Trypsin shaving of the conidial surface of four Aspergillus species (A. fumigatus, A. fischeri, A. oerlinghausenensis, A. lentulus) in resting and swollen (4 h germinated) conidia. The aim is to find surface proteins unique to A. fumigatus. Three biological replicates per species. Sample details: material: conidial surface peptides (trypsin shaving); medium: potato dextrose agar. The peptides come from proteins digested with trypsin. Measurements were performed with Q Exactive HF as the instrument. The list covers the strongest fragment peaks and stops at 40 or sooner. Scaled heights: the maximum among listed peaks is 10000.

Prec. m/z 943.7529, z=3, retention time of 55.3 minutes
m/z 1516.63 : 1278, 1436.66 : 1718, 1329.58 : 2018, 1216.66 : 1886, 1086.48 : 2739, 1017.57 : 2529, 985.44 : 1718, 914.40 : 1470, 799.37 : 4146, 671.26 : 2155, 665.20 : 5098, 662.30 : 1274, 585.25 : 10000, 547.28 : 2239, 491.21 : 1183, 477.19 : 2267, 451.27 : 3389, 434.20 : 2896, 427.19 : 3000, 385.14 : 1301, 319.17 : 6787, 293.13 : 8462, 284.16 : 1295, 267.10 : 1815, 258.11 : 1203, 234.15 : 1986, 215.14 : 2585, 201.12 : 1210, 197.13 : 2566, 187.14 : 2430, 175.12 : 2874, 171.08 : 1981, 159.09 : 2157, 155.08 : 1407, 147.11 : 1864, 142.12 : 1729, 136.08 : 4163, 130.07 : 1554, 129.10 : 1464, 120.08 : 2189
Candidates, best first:
* LTSTSSAYIENM[Oxidation]WGWTADHDLDGSR (0.90)
Modified residues: oxidation on M12
Intensity explained: 41%
Bonds covered: 10 of 24
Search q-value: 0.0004
Order not shown by the fragments: L1-T2, S3-W13, G14-W15, H19-D20, G23-S24
Annotation: imm Y 136.08, imm W 159.09, y1 175.12, a2 187.14, b2-H2O 197.13, b2 215.14, b3-H2O 284.16, y3 319.17, y4 434.20, y5 547.28, y7 799.37, y8 914.40, y9 985.44, y10 1086.48, y12 1329.58, b13-CH4SO 1436.66